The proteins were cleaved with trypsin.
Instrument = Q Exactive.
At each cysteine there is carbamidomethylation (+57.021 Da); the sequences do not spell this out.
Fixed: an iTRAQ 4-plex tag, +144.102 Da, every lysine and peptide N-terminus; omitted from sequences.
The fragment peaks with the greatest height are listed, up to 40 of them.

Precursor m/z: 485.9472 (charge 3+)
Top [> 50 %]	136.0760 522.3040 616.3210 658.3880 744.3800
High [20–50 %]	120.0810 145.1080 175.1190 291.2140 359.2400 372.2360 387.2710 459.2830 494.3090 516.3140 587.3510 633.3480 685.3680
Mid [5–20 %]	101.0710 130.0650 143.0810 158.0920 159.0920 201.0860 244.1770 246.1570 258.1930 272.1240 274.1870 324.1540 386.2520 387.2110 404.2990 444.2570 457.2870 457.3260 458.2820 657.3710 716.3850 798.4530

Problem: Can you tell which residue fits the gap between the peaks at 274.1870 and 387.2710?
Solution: Observed difference: 113.0840. Matching residue: leucine or isoleucine (L/I). Residue mass: 113.0841.

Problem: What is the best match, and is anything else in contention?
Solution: TIYYLAAELVR
Probability correct: 0.99
Close rivals: none found

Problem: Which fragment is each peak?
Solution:
* 175.1190 = y1
* 274.1870 = y2
* 387.2710 = y3
* 516.3140 = y4
* 587.3510 = y5
* 658.3880 = y6
* 246.1570 = b1
* 359.2400 = b2
* 522.3040 = b3
* 685.3680 = b4
* 798.4530 = b5
* 158.0920 = y1-NH3
* 494.3090 = a3
* 657.3710 = a4
* 143.0810 = AA internal
* 201.0860 = AE internal
* 272.1240 = AAE internal
* 136.0760 = imm. Y
* 145.1080 = whole tag